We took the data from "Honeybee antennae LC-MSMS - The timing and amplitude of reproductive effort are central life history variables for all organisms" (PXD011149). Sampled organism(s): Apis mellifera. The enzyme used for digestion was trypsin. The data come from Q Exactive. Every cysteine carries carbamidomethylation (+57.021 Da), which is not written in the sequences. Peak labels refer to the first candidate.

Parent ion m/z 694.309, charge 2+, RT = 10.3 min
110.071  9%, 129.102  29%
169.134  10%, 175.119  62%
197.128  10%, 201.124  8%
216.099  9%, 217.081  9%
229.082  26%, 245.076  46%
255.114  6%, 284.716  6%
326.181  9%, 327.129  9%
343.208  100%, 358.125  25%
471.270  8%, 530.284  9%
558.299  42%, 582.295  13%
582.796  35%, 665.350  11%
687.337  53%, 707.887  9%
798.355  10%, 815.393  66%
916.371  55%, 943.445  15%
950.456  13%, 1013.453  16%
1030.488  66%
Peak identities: {"y3": 343.208, "y7": 815.393, "y9": 1030.488, "y1": 175.119, "y6": 687.337, "internal DE": 245.076, "y5": 558.299, "b2": 229.082, "b3": 358.125, "y9-NH3": 1013.453, "y8": 943.445, "internal SQ": 216.099, "y3-NH3": 326.181, "internal ES": 217.081, "y4": 471.270}
Best hit: (+42.01)-ADESQQESQPAR, very strong, 99%
PTMs: acetylation on the N-terminus; Matched intensity: 69%; Cleavages seen: 9 of 11; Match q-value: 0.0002; Taxon: Apis mellifera; Precursor neutral mass: 1386.603 Da; Residues whose order the peaks leave open: A1-D2, P10-A11